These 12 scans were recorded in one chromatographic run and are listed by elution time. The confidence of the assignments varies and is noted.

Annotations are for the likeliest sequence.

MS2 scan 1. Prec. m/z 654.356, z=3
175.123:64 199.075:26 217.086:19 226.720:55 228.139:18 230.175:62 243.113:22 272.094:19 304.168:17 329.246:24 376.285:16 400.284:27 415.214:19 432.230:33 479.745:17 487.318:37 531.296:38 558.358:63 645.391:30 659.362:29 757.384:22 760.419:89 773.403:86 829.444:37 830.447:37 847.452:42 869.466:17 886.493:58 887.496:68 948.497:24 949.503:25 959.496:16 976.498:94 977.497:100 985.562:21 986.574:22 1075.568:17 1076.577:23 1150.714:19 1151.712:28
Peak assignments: 175.123 [y1]; 199.075 [int SE-H2O]; 217.086 [int SE]; 228.139 [int LN]; 230.175 [whole tag]; 243.113 [int NQ]; 304.168 [y2]; 329.246 [b1]; 400.284 [b2]; 432.230 [y3]; 487.318 [b3]; 531.296 [y4]; 558.358 [b4]; 645.391 [b5]; 659.362 [y5]; 760.419 [b6]; 773.403 [y6]; 829.444 [b7-H2O]; 830.447 [b7-H2O 13C]; 847.452 [b7]; 869.466 [y7-NH3]; 886.493 [y7]; 948.497 [a8]; 949.503 [a8 13C]; 976.498 [b8]; 977.497 [b8 13C]; 985.562 [y8]; 986.574 [y8 13C]; 1075.568 [b9]
Candidate: [TMT6plex]-VASASDSEVLNQVQER
Reliability: confident
Calculated monoisotopic mass: 1960.0064 Da
Bonds covered: 15 of 15
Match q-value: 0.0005

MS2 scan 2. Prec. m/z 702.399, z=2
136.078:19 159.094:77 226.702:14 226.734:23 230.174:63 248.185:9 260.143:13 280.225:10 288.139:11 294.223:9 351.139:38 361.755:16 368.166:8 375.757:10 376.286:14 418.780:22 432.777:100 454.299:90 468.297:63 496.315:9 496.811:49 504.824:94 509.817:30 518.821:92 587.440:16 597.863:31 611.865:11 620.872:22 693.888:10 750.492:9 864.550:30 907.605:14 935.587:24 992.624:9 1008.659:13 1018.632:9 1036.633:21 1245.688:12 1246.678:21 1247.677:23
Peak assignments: 136.078 [imm(Y)]; 159.094 [imm(W)]; 230.174 [whole tag]; 368.166 [y2]; 468.297 [b4^2]; 509.817 [b5-H2O^2]; 518.821 [b5^2]; 587.440 [b1]; 611.865 [b6^2]; 693.888 [p-NH3^2]; 750.492 [b2]; 864.550 [b3]; 935.587 [b4]; 1018.632 [b5-H2O]; 1036.633 [b5]
Candidate: [TMT6plex]-K[TMT6plex]YNATWY
Reliability: confident
Calculated monoisotopic mass: 1402.7651 Da
Bonds covered: 6 of 6
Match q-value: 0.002

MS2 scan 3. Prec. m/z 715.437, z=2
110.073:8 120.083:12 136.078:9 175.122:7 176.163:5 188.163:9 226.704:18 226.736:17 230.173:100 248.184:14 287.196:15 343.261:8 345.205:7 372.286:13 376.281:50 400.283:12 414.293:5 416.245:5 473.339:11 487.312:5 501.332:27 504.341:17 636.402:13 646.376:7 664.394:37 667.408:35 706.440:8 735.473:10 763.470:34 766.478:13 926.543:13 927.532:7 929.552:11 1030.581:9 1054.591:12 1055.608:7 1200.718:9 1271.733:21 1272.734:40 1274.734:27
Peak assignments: 136.078 [imm(Y)]; 230.173 [whole tag]; 287.196 [b1]; 372.286 [a2]; 376.281 [y1]; 400.283 [b2]; 473.339 [a3]; 487.312 [y2-NH3]; 501.332 [b3]; 504.341 [y2]; 636.402 [a4]; 646.376 [b4-H2O]; 664.394 [b4]; 667.408 [y3]; 706.440 [p-H2O^2]; 735.473 [a5]; 763.470 [b5]; 766.478 [y4]; 926.543 [b6]; 927.532 [b6 13C]; 929.552 [y5]; 1030.581 [y6]; 1054.591 [b7]; 1055.608 [b7 13C]
Candidate: [TMT6plex]-GLTYVYQK[TMT6plex]
Reliability: confident
Calculated monoisotopic mass: 1428.8382 Da
Bonds covered: 7 of 7
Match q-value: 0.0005

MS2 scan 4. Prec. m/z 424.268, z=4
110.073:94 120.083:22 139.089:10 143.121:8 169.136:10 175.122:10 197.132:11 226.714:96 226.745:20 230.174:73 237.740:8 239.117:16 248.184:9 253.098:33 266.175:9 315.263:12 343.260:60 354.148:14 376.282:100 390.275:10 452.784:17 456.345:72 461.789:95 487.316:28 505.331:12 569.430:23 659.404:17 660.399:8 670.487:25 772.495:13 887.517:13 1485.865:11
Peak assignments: 110.073 [imm(H)]; 230.174 [whole tag]; 239.117 [int TH]; 253.098 [int HD]; 315.263 [a1]; 343.260 [b1]; 354.148 [int THD]; 376.282 [y1]; 452.784 [b6-H2O^2]; 456.345 [b2]; 461.789 [b6^2]; 487.316 [y2-H2O]; 505.331 [y2]; 569.430 [b3]; 659.404 [y4]; 660.399 [y4 13C]; 670.487 [b4]; 772.495 [y5]; 887.517 [y6]
Candidate: [TMT6plex]-LLLTHDIAT[Dehydrated]EK[TMT6plex]
Reliability: likely

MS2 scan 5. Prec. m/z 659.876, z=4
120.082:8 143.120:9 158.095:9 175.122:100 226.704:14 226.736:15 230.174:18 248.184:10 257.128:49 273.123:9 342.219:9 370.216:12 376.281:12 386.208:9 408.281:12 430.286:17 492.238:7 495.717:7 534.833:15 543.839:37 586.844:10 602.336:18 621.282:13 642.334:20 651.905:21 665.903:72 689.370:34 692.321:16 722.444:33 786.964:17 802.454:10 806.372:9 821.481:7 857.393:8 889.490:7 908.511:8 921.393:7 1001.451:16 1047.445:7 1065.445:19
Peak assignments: 120.082 [imm(F)]; 158.095 [y1-NH3]; 175.122 [y1]; 230.174 [whole tag]; 342.219 [y3-NH3]; 408.281 [b3^2]; 430.286 [y4]; 534.833 [b6-H2O^2]; 543.839 [b6^2]; 602.336 [y6]; 665.903 [b8^2]; 689.370 [y7]; 722.444 [b9^2]; 786.964 [b10^2]; 802.454 [y8]; 821.481 [b11-H2O^2]; 889.490 [y9]; 908.511 [b13-H2O^2]
Candidate: [TMT6plex]-EVK[TMT6plex]PSSPFLESSSLSGDAALR with an M+1 precursor
Reliability: confident
Calculated monoisotopic mass: 2634.4270 Da
Bonds covered: 11 of 20
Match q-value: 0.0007

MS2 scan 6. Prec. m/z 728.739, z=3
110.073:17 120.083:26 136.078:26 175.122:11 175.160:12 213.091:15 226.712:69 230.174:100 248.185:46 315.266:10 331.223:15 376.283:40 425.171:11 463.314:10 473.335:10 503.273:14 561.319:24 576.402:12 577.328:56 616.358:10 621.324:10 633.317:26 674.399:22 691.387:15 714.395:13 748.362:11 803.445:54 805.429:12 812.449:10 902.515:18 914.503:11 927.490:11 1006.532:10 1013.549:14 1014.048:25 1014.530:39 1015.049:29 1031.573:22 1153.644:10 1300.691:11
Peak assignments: 230.174 [whole tag]; 331.223 [b1]; 376.283 [y1]; 463.314 [y2]; 561.319 [b3]; 576.402 [y3]; 577.328 [y8^2]; 674.399 [b4]; 691.387 [y10^2]; 803.445 [b5]; 812.449 [y12^2]; 902.515 [b6]; 927.490 [y14^2]; 1013.549 [b7-H2O]; 1031.573 [b7]; 1153.644 [y8]
Candidate: [TMT6plex]-TTELEVEPDETILSK[TMT6plex] and a sodium ion in place of a proton (+21.982 Da), position not fixed by the fragments
Reliability: probable

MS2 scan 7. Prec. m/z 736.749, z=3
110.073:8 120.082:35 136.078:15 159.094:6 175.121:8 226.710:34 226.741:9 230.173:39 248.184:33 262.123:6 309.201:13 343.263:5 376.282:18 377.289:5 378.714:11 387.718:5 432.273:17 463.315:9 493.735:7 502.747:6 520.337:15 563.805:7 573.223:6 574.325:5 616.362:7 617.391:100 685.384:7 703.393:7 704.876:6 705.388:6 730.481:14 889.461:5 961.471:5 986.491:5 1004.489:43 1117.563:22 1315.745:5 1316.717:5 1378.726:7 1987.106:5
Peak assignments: 120.082 [imm(F)]; 230.173 [whole tag]; 262.123 [int FGG]; 309.201 [y4^2]; 376.282 [y1]; 377.289 [y1 13C]; 432.273 [b2]; 463.315 [y2]; 520.337 [y3]; 573.223 [int PSSADD]; 616.362 [b4]; 617.391 [y4]; 685.384 [b5-H2O]; 703.393 [b5]; 730.481 [y5]; 889.461 [b7]; 1004.489 [b8]
Candidate: [TMT6plex]-TTPSSADDLFGGVIPGSK[TMT6plex] with an M+1 precursor
Reliability: confident
Calculated monoisotopic mass: 2206.1887 Da
Bonds covered: 10 of 17
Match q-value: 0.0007

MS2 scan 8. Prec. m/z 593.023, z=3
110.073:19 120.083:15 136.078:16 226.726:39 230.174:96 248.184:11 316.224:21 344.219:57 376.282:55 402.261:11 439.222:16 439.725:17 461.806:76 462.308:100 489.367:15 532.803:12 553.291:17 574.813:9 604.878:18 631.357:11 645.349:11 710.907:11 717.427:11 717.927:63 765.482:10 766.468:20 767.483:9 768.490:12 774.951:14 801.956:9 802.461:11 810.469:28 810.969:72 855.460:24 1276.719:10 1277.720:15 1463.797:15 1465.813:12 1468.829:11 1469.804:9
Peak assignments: nothing assigned
Candidate: unassigned

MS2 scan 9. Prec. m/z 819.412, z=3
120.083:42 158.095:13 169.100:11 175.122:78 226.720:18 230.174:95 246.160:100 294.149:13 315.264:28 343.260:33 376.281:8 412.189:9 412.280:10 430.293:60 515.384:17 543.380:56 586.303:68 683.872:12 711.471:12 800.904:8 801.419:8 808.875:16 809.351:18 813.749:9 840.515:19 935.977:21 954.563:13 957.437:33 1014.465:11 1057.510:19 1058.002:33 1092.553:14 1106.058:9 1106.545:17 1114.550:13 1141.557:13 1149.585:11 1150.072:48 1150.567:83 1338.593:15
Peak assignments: 120.083 [imm(F)]; 158.095 [y1-NH3]; 169.100 [int PA]; 175.122 [y1]; 230.174 [whole tag]; 246.160 [y2]; 315.264 [a1]; 343.260 [b1]; 412.189 [int PAEN]; 412.280 [b2-H2O]; 430.293 [b2]; 515.384 [a3]; 543.380 [b3]; 586.303 [y5]; 711.471 [b5]; 808.875 [y13^2]; 813.749 [p-NH3^3]; 840.515 [b6]; 954.563 [b7]; 957.437 [y16^2]; 1057.510 [y18^2]; 1058.002 [y18^2 13C]; 1338.593 [y11-NH3]
Candidate: [TMT6plex]-LSIPAENFPFC[Carbamidomethyl]TIEPNEAR, carrying a sodium ion in place of a proton (+21.982 Da) at an undetermined site
Reliability: probable
Protein match: Obg-like ATPase 1 (YchF1, Q9SA73)

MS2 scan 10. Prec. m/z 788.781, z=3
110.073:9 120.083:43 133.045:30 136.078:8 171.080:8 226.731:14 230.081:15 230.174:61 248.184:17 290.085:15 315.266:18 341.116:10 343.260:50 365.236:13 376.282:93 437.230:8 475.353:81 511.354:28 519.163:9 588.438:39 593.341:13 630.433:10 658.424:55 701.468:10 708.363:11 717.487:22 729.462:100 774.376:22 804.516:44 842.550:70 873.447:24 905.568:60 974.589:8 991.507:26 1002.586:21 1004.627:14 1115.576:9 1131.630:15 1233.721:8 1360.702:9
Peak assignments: 120.083 [imm(F)]; 133.045 [imm(C(cam))]; 230.081 [int NN[Deamidated]]; 230.174 [whole tag]; 290.085 [int C[Carbamidomethyl]E]; 315.266 [a1]; 343.260 [b1]; 376.282 [y1]; 475.353 [y2]; 511.354 [b3]; 519.163 [int C[Carbamidomethyl]ENN[Deamidated]]; 588.438 [y3]; 630.433 [a4]; 658.424 [b4]; 701.468 [a5]; 717.487 [y4]; 729.462 [b5]; 804.516 [y5]; 842.550 [b6]; 905.568 [y6]; 974.589 [a7]; 1002.586 [b7]; 1131.630 [b8]; 1233.721 [y9]; 1360.702 [b10]
Candidate: [TMT6plex]-LPAFALC[Carbamidomethyl]ENN[Deamidated]VTSEIVK[TMT6plex]
Reliability: likely
Runners-up: [TMT6plex]-LPAFALC[Carbamidomethyl]EN[Deamidated]NVTSEIVK[TMT6plex], unlikely; [TMT6plex]-LPAFALC[Carbamidomethyl]ENNVTSEIVK[TMT6plex] with an M+1 precursor, unlikely

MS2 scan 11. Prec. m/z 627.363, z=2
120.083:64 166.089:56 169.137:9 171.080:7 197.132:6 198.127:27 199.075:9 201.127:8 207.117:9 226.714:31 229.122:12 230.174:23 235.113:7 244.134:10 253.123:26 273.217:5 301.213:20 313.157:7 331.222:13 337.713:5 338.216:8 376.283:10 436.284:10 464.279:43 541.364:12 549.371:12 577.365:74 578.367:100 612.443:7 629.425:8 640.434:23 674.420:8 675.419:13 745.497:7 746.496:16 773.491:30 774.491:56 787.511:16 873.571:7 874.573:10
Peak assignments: 120.083 [imm(F)]; 166.089 [y1]; 169.137 [int PV-CO]; 197.132 [int PV]; 201.127 [int VE-CO]; 229.122 [int VE]; 230.174 [whole tag]; 235.113 [y2-H2O]; 253.123 [y2]; 273.217 [a1]; 301.213 [b1]; 436.284 [a2]; 464.279 [b2]; 549.371 [a3]; 577.365 [b3]; 674.420 [b4]; 745.497 [a5]; 773.491 [b5]
Candidate: [TMT6plex]-AYLPVVESF
Reliability: confident
Calculated monoisotopic mass: 1252.6906 Da
Bonds covered: 7 of 8
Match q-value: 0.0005

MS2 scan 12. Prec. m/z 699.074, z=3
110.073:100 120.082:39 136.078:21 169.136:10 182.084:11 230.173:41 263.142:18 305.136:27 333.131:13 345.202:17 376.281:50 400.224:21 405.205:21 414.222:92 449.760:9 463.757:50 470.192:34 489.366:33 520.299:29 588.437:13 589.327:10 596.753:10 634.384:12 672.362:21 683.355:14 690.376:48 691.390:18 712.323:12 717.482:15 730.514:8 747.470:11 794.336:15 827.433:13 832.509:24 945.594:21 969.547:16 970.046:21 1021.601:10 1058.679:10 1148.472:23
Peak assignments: 120.082 [imm(F)]; 230.173 [whole tag]; 376.281 [y1]; 489.366 [y2]; 730.514 [y5]; 1021.601 [y8]
Candidate: [TMT6plex]-EENLVFLPGDALGLK[TMT6plex] and a sodium ion in place of a proton (+21.982 Da), position not fixed by the fragments
Reliability: possible

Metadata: Derived from Arabidopsis thaliana. Digestion of the proteins employed trypsin. The fragmentation method was HCD, and the measurements were made on Q Exactive.